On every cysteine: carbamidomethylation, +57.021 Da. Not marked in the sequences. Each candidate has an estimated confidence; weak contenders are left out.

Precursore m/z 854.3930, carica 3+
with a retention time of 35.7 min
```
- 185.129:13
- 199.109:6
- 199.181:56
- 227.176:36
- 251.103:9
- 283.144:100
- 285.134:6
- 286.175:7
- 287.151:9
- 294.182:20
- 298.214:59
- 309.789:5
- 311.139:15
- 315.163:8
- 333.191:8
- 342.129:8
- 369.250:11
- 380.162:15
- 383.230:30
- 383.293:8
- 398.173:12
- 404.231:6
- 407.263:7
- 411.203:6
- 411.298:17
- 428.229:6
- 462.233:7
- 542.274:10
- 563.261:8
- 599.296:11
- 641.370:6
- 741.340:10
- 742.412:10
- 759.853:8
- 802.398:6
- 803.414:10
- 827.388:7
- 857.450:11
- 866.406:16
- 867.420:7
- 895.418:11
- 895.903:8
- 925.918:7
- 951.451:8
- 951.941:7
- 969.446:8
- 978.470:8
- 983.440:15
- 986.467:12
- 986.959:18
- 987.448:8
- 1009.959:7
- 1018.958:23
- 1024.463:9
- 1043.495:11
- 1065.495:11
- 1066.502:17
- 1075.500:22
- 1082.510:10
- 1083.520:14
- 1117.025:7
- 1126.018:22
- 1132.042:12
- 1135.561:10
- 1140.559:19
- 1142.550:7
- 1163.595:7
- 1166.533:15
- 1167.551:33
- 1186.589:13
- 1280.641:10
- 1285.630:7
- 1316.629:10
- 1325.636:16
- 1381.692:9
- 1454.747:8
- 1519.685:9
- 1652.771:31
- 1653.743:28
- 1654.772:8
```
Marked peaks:
* 294.182 = y2 +FK
* 407.263 = y3 +L
* 641.370 = y5 +SF
* 742.412 = y6 +T
* 857.450 = y7 +D
* 986.467 = y8 +E
* 1083.520 = y9 +P
* 542.274 = y9++
* 1140.559 = y10 +G
* 1652.771 = y15
* 895.418 = y16++ +H
* 1082.510 = y19++ +VQF
* 1126.018 = y20++ +S
* 311.139 = b2 +FY
* 398.173 = b3 +S
* 969.446 = y8-NH3
* 1066.502 = y9-NH3
* 1024.463 = y18-NH3++
* 1117.025 = y20-H2O++
* 380.162 = b3-H2O
* 283.144 = a2
* 342.129 = int(PED)
* 462.233 = int(SVQF)
Candidate sequences:
* FYSVQFHPEGNN[Deamidated]GPEDTSFLFK - 0.80
* FYSVQFHPEGN[Deamidated]NGPEDTSFLFK - 0.15
Same sequence; the site is what is uncertain.

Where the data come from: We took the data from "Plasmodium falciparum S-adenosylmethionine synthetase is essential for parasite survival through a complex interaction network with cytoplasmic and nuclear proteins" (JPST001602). Sample details: organism: Plasmodium falciparum; strain: NF54; extract: streptavidin pull-down of biotinylated proteins; method: nanoLC-MS/MS Orbitrap Exploris 480 DDA positive mode. Digested with trypsin. Fragmentation by HCD.